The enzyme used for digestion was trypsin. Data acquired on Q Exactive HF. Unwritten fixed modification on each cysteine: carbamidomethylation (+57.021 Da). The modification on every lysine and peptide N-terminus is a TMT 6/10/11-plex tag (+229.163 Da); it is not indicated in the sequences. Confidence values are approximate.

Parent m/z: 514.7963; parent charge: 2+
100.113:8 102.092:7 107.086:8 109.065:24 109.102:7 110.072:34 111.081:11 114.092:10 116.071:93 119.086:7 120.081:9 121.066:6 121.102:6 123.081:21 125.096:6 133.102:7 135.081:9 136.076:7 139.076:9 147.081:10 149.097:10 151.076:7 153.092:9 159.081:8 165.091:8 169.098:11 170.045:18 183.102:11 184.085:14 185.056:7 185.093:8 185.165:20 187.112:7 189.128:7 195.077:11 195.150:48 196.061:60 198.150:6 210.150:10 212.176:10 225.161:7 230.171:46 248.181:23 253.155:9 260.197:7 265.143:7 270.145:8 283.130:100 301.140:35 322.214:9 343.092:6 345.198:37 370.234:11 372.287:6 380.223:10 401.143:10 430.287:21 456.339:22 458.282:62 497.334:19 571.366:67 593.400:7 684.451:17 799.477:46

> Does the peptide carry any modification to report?
No, there is none to report.

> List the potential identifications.
  DIILDNP (98%)

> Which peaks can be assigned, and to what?
116.071 y1, 345.198 b1, 458.282 b2, 571.366 b3, 684.451 b4, 799.477 b5, 430.287 a2, 230.171 cleaved tag

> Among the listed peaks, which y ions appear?
y1.

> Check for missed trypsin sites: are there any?
No missed cleavages.